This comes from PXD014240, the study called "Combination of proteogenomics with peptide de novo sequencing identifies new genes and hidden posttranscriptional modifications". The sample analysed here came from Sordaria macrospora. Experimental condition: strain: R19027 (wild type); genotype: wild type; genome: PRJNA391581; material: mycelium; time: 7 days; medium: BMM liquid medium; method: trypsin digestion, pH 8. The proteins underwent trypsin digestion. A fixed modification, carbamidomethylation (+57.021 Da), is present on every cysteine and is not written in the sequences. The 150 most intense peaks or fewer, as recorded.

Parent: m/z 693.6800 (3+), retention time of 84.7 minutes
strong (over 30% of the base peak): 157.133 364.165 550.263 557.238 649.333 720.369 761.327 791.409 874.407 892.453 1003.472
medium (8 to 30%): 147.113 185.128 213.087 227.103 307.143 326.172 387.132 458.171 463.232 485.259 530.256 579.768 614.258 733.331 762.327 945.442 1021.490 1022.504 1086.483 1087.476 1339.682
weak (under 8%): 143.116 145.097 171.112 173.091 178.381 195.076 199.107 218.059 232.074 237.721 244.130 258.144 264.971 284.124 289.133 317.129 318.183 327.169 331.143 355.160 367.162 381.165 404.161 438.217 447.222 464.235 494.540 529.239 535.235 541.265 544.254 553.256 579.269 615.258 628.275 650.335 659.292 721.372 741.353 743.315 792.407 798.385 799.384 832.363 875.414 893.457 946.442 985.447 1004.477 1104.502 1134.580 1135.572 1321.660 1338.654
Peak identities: 147.113 y1; 307.143 y2; 364.165 y3; 463.232 y4; 550.263 y5; 649.333 y6; 720.369 y7; 791.409 y8; 892.453 y9; 1021.490 y10; 1134.580 y11; 185.128 b2; 741.353 b7; 798.385 b8; 945.442 b9; 289.133 y2-H2O; 438.217 y9-NH3²⁺; 157.133 a2; 143.116 internal-AV-CO; 145.097 internal-TA-CO; 171.112 internal-AV; 173.091 internal-TA; 199.107 internal-PE-CO; 218.059 internal-GC; 227.103 internal-PE; 232.074 internal-CA; 244.130 internal-TAA; 258.144 internal-AVS; 317.129 internal-VGC; 318.183 internal-GFI; 331.143 internal-CAV; 387.132 internal-PEC; 404.161 internal-SVGC; 447.222 internal-GFIE; 458.171 internal-PECA; 557.238 internal-PECAV; 614.258 internal-PECAVG; 464.235 y4 isotope; 615.258 internal-PECAVG isotope; 650.335 y6 isotope; 721.372 y7 isotope; 792.407 y8 isotope; 799.384 b8 isotope; 893.457 y9 isotope; 946.442 b9 isotope
Sequence: AIPECAVGFIETAAVSVGCK (prob. 99%)
Modifications: only the fixed ones
Molecular formula: C90H147N23O29S2
Calculated monoisotopic mass: 2078.0176 Da
Explained intensity: 67%
Backbone bonds with an ion: 14 of 19
Protein match: CFEM domain-containing protein (SMACR_08019, A0A8S8ZT60)
Location: 872-891
Taxon: Sordaria macrospora
Measured neutral mass: 2078.018 Da
Order taken from the database: A1-I2, P3-V7